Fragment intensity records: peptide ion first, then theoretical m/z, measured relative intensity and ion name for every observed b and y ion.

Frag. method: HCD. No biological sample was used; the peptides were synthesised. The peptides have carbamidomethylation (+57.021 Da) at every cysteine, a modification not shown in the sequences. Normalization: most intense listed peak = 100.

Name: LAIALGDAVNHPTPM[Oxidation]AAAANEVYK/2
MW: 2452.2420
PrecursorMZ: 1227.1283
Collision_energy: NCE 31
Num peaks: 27
147.113 23 y1
185.128 32 b2
298.213 67 b3
310.176 96 y2
369.250 100 b4
409.245 35 y3
482.334 17 b5
538.287 19 y4
652.330 38 y5
654.382 18 b7
723.367 41 y6
725.419 38 b8
794.404 28 y7
824.488 17 b9
865.441 35 y8
900.441 28 y17++
986.465 24 y19++
1023.010 20 b21++
1075.589 89 b11
1078.526 17 y21++
1180.567 29 y11
1273.690 47 b13
1378.667 87 y13
1515.726 17 y14
1588.815 20 b16
1629.769 31 y15
1801.927 19 b19

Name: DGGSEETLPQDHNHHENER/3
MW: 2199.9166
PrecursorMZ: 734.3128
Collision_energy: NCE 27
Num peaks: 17
173.056 6 b2
230.077 11 b3
317.109 9 b4
446.152 4 b5
536.737 6 y8++
575.194 4 b6
658.280 8 y10++
676.242 4 b7
684.306 5 y5
706.806 100 y11++
763.348 25 y12++
789.326 4 b8
813.872 44 y13++
878.393 38 y14++
942.915 22 y15++
986.431 10 y16++
1014.941 3 y17++

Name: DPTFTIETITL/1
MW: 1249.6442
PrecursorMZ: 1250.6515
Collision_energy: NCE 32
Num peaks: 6
213.087 18 b2
314.135 71 b3
461.203 49 b4
562.251 100 b5
675.335 53 b6
804.377 35 b7

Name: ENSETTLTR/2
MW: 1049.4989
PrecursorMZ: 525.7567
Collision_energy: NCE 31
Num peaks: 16
175.119 12 y1
244.093 11 b2
245.653 1 y4++
276.167 28 y2
296.177 1 y5++
331.125 3 b3
389.251 29 y3
404.214 1 y7++
460.167 1 b4
461.235 1 y8++
490.298 55 y4
561.215 1 b5
591.346 100 y5
720.389 27 y6
807.421 56 y7
921.464 3 y8

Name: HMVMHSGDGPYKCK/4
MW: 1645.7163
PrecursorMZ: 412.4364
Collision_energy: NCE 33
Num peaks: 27
147.113 13 y1
269.107 59 b2
299.655 2 y4++
307.143 83 y2
318.641 25 b5++
348.181 18 y5++
362.157 9 b6++
368.175 64 b3
376.692 43 y6++
390.668 10 b7++
434.205 3 y7++
435.238 33 y3
448.181 53 b8++
460.213 2 y12+++
462.716 16 y8++
476.692 100 b9++
499.216 53 b4
506.232 16 y9++
525.218 7 b10++
574.761 12 y10++
598.302 34 y4
636.274 6 b5
695.354 10 y5
752.376 13 y6
867.403 3 y7
924.424 5 y8
1011.456 6 y9

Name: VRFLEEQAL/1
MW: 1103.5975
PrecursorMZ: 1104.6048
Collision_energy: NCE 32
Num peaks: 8
256.177 27 b2
403.245 12 b3
516.329 11 b4
645.372 72 b5
774.414 100 b6
902.473 27 b7
973.510 37 b8
1005.536 9 y8

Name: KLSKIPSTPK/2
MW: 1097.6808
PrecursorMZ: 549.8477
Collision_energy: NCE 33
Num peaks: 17
147.113 32 y1
242.186 14 b2
244.166 100 y2
329.218 14 b3
345.213 10 y3
429.258 7 y8++
432.245 4 y4
457.313 14 b4
476.795 3 b9++
485.800 7 y9++
529.298 97 y5
570.397 23 b5
642.382 28 y6
770.477 16 y7
855.530 26 b8
857.509 94 y8
970.593 39 y9

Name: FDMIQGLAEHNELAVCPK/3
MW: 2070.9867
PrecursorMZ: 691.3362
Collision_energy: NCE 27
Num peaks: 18
244.166 26 y2
263.103 42 b2
394.143 54 b3
404.196 20 y3
503.265 17 y4
507.227 18 b4
534.269 13 y9++
574.302 12 y5
598.790 14 y10++
634.309 13 y11++
690.851 16 y12++
719.361 78 y13++
783.391 100 y14++
839.933 54 y15++
905.453 46 y16++
930.471 13 y8
962.966 28 y17++
1267.610 12 y11

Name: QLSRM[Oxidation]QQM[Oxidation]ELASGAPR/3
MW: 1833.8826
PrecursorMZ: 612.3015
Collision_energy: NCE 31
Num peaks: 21
175.119 1 y1
242.150 6 b2
272.172 7 y2
316.663 3 b5++
343.209 3 y3
380.692 8 b6++
400.230 20 y4
444.721 4 b7++
487.262 61 y5
518.239 4 b8++
558.299 100 y6
582.760 10 b9++
632.318 2 b5
671.383 37 y7
753.861 2 y13++
760.377 5 b6
797.377 24 y14++
800.426 25 y8
853.919 4 y15++
888.436 5 b7
947.461 8 y9

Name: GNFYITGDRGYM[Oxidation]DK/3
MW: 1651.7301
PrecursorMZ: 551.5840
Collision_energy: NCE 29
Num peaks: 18
147.113 7 y1
172.072 29 b2
262.140 5 y2
319.140 10 b3
393.184 3 y6++
409.175 2 y3
450.698 1 y7++
479.208 10 y8++
482.203 1 b4
529.732 51 y9++
586.274 100 y10++
629.260 1 y5
667.806 62 y11++
741.340 32 y12++
785.361 2 y6
957.409 6 y8
1058.457 11 y9
1171.541 2 y10